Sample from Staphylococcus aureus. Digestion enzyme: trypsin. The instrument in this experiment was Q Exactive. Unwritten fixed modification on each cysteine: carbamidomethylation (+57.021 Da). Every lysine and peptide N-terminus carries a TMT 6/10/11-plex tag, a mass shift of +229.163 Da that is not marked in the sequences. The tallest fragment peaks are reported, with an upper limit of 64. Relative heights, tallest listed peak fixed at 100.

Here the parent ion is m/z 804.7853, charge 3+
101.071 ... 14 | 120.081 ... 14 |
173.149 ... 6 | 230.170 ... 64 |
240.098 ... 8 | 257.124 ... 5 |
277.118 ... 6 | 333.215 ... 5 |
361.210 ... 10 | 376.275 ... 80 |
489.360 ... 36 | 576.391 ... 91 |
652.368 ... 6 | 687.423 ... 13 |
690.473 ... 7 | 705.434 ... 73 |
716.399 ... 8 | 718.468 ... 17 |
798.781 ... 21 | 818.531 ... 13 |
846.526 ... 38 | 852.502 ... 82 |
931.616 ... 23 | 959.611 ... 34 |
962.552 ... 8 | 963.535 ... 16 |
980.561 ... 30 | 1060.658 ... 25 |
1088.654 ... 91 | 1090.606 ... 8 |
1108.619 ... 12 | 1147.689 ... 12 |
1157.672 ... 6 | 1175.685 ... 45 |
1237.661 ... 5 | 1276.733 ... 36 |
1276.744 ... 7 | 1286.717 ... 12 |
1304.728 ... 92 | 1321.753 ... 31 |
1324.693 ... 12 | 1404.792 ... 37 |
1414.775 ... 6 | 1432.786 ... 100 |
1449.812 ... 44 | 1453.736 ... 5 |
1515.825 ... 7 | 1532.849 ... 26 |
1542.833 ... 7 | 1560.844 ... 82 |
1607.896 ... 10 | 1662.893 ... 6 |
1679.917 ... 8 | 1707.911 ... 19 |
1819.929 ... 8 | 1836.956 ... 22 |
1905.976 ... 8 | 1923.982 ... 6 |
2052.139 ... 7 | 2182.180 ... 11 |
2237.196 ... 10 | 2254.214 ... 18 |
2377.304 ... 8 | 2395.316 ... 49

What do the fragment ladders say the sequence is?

For the precursor at m/z 804.7853 in charge state 3+, the neutral mass is 2411.334 Da.

y series, C-terminal end first, starting from the mass of water plus a proton (19.018):
y1 376.275: +357.257 = K(+229.16)
y2 489.360: +113.085 = L/I
y3 576.391: +87.031 = S
y4 705.434: +129.043 = E
y5 852.502: +147.068 = F
y6 980.561: +128.059 = Q
y7 1108.619: +128.058 = Q
y8 1237.661: +129.042 = E
y9 1324.693: +87.032 = S
y10 1453.736: +129.043 = E
y 2052.139: +598.403 = an unassigned stretch
Remainder from the last y ion to MH+: 360.20 = M with the terminal +229.16

b series | from N-terminus | start H+ (1.007):
b1 361.210: +360.203 = M with the terminal +229.16
b2 718.468: +357.258 = K(+229.16)
b3 846.526: +128.058 = Q
b4 959.611: +113.085 = L/I
b5 1088.654: +129.043 = E
b6 1175.685: +87.031 = S
b7 1304.728: +129.043 = E
b8 1432.786: +128.058 = Q
b9 1560.844: +128.058 = Q
b10 1707.911: +147.067 = F
b11 1836.956: +129.045 = E
b12 1923.982: +87.026 = S
What is left from the last b ion to MH+ less water: 470.35 = a gap that could be K(+229.16) + L/I

The peptide matched here is MKQLESEQQFESLK; its mass is calculated as 2411.334 Da. These steps cannot tell L from I.

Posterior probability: 0.99
Peak labels: 101.071 imm Q | 120.081 imm F | 230.170 whole tag | 257.124 internal-QQ | 277.118 internal-FE | 333.215 a1 | 361.210 b1 | 376.275 y1 | 489.360 y2 | 576.391 y3 | 687.423 y4-H2O | 690.473 a2 | 705.434 y4 | 718.468 b2 | 798.781 precursor-H2O^3 | 818.531 a3 | 846.526 b3 | 852.502 y5 | 931.616 a4 | 959.611 b4 | 962.552 y6-H2O | 963.535 y6-NH3 | 980.561 y6 | 1060.658 a5 | 1088.654 b5 | 1090.606 y7-H2O | 1108.619 y7 | 1147.689 a6 | 1157.672 b6-H2O | 1175.685 b6 | 1237.661 y8 | 1276.733 a7 | 1286.717 b7-H2O | 1304.728 b7 | 1324.693 y9 | 1404.792 a8 | 1414.775 b8-H2O | 1432.786 b8 | 1453.736 y10 | 1532.849 a9 | 1542.833 b9-H2O | 1560.844 b9 | 1679.917 a10 | 1707.911 b10 | 1819.929 b11-NH3 | 1836.956 b11 | 1905.976 b12-H2O | 1923.982 b12 | 2052.139 y13